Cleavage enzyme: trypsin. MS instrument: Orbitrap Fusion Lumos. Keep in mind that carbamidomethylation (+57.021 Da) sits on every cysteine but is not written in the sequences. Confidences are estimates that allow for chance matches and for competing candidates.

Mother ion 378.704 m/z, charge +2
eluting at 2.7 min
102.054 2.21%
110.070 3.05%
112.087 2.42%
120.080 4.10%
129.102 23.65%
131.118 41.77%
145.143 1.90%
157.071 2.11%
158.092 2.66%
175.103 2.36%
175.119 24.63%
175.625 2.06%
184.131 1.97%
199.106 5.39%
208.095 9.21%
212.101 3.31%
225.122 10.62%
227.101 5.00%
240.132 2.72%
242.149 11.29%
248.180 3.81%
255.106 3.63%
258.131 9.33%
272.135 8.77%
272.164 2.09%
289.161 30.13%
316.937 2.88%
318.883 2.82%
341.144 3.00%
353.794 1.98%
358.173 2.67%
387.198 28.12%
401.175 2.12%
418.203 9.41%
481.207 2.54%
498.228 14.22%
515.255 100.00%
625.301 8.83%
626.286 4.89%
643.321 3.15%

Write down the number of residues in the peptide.
The peptide is 7 residues long.

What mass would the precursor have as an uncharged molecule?
755.393 Da [(m/z − 1.00728) × 2].

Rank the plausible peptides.
IQPGDAR
Conf.: 0.90

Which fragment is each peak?
- 112.087: imm R-NH3
- 158.092: y1-NH3
- 175.119: y1
- 225.122: b2-NH3
- 242.149: b2
- 258.131: y5++
- 341.144: int PGDA
- 401.175: y4-NH3
- 418.203: y4
- 498.228: y5-NH3
- 515.255: y5
- 625.301: y6-H2O
- 626.286: y6-NH3
- 643.321: y6

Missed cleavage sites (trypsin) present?
There are none.